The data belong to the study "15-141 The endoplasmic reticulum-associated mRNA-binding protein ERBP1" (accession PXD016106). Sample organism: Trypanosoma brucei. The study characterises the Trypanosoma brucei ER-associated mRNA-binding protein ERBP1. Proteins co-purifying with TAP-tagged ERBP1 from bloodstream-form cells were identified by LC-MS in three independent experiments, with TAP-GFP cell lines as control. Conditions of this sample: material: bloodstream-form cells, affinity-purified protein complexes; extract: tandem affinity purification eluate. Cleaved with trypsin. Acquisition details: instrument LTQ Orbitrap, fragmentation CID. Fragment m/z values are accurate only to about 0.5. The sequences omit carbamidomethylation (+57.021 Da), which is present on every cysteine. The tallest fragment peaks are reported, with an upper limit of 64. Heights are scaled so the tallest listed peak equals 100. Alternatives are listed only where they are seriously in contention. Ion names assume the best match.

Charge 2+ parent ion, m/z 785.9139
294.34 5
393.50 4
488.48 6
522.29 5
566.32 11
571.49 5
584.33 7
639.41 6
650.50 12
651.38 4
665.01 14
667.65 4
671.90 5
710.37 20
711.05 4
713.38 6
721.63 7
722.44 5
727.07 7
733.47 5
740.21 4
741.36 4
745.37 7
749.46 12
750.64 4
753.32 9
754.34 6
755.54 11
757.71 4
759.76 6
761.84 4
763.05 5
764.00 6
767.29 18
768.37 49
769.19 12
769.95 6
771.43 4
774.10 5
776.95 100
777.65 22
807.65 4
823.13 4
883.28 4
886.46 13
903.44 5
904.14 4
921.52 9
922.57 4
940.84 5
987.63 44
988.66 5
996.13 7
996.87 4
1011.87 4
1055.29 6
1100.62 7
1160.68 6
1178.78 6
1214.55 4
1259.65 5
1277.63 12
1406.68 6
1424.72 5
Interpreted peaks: 294.34 y2; 522.29 y4; 650.50 y5; 749.46 y6; 886.46 y7; 987.63 y8; 1100.62 y9; 1214.55 y10; 665.01 y11^2+; 721.63 y12^2+; 584.33 b5; 921.52 b8; 1178.78 b10; 1277.63 b11; 566.32 b5-H2O; 903.44 b8-H2O; 1160.68 b10-H2O; 1259.65 b11-H2O; 1406.68 b12-H2O; 776.95 precursor-H2O^2+; 651.38 y5 M+1; 750.64 y6 M+1; 922.57 b8 M+1; 988.66 y8 M+1
Rank 1: EINNITHVQEVFK
Chance of being right: 0.99
Competing matches: none in contention
Modified residues: none; Calculated mass: 1569.8151 Da; Mass error: -1.2 ppm; Cleavages seen: 11 of 12; From protein: Guanine nucleotide-binding beta subunit-like protein (Tb11.02.2510, Q385S8); Protein positions: 13-25; Organism: Trypanosoma brucei; Measured neutral mass: 1569.813 Da; Residues whose order the peaks leave open: F12-K13